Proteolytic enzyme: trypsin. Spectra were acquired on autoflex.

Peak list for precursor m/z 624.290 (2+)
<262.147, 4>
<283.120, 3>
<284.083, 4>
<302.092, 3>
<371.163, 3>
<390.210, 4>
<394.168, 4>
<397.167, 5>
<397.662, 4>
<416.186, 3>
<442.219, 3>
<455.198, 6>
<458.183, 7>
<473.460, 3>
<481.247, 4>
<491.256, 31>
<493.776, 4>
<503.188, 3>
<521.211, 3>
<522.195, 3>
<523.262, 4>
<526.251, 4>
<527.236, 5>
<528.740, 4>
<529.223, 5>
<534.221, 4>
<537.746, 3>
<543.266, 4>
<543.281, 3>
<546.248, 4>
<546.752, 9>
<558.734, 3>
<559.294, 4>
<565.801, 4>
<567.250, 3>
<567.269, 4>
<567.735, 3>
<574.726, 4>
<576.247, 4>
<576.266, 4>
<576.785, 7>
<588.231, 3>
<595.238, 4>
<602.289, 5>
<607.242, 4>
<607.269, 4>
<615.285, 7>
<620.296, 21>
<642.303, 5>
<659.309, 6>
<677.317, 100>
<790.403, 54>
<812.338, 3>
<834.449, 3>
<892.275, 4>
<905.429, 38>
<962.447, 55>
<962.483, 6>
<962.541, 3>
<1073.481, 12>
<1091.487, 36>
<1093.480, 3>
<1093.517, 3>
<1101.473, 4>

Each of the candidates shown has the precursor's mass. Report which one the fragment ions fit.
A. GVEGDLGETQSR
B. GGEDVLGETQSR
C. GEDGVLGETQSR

A: GVEGDLGETQSR. Compare the matched b and y ions: 12 for A, 9 for B and 8 for C.

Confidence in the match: 0.99
Fragment assignments: 262.147 (y2), 390.210 (y3), 458.183 (b5), 491.256 (y4), 546.248 (y10 2+), 602.289 (y5-H2O), 615.285 (parent-H2O 2+), 620.296 (y5), 659.309 (y6-H2O), 677.317 (y6), 790.403 (y7), 905.429 (y8), 962.447 (y9), 1073.481 (b11), 1091.487 (y10)